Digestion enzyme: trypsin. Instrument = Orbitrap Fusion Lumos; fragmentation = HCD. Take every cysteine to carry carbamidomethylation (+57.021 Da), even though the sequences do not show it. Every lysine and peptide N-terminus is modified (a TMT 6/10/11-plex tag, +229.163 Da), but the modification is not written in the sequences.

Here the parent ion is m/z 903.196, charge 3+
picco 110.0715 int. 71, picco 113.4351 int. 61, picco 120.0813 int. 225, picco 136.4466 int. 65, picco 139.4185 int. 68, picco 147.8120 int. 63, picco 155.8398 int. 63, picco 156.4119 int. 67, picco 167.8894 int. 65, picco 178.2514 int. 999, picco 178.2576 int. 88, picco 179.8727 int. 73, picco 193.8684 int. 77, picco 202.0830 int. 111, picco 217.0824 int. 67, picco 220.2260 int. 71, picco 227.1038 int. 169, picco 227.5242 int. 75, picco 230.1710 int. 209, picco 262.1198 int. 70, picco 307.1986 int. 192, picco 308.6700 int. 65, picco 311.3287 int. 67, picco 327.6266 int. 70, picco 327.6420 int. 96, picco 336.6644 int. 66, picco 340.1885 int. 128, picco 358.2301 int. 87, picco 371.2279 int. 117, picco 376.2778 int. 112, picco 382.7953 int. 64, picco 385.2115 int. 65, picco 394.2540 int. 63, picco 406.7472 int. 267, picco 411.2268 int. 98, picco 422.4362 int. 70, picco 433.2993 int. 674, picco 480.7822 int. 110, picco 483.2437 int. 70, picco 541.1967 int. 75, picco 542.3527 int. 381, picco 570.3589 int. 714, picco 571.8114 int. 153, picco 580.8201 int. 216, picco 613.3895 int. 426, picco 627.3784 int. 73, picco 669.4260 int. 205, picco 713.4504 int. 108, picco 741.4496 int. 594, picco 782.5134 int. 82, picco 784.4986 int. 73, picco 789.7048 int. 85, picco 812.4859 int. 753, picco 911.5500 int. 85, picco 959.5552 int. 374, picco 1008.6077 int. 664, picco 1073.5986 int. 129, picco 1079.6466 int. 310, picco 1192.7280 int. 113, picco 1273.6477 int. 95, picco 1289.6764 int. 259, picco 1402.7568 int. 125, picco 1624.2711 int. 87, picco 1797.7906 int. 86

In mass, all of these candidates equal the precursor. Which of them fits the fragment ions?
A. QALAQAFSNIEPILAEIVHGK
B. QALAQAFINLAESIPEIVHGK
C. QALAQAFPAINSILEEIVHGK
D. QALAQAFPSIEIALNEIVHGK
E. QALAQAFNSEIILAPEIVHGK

Result: E, QALAQAFNSEIILAPEIVHGK.

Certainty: confident, 99%
What each peak is:
- imm H, 110.0715
- imm F, 120.0813
- int(NS), 202.0830
- int(SE), 217.0824
- int(PE), 227.1038
- cleaved tag, 230.1710
- int(FN), 262.1198
- int(PEI), 340.1885
- b(1), 358.2301
- y(1), 376.2778
- int(LAPE), 411.2268
- y(2), 433.2993
- b(3), 542.3527
- y(3), 570.3589
- b(4), 613.3895
- y(4), 669.4260
- a(5), 713.4504
- b(5), 741.4496
- y(5), 782.5134
- b(6), 812.4859
- y(6), 911.5500
- b(7), 959.5552
- y(7), 1008.6077
- b(8), 1073.5986
- y(8), 1079.6466
- y(9), 1192.7280
- b(10), 1289.6764
- b(11), 1402.7568